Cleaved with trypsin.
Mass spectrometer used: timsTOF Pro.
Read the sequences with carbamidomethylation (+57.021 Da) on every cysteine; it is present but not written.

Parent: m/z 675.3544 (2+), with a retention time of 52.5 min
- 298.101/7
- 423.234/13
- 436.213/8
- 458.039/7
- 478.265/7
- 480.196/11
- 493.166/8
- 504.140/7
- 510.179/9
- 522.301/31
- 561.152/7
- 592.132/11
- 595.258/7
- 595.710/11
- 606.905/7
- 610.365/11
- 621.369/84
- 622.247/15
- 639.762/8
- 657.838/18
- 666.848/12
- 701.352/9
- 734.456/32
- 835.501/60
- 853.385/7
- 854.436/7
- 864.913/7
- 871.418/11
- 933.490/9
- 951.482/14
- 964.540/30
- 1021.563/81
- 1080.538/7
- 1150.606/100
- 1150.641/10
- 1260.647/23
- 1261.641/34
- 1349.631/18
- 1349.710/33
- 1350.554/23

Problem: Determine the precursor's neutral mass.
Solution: Neutral mass = 2 × (m/z − 1.00728) = 1348.694 Da.

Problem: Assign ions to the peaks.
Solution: 1150.606 = y_10; 621.369 = y_5; 1021.563 = y_9; 835.501 = y_7; 1261.641 = y_11-NH3; 734.456 = y_6; 522.301 = y_4; 964.540 = y_8; 1260.647 = y_11-H2O; 423.234 = y_3; 666.848 = p-NH3^2

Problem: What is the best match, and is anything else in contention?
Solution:
* AQEGETIVVTFR (confidence 99%)

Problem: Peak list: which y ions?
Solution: y3, y4, y5, y6, y7, y8, y9 and y10.

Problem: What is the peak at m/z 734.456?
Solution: You are looking at y_6 at m/z 734.456, which corresponds to the last 6 residues (IVVTFR), charge 1+.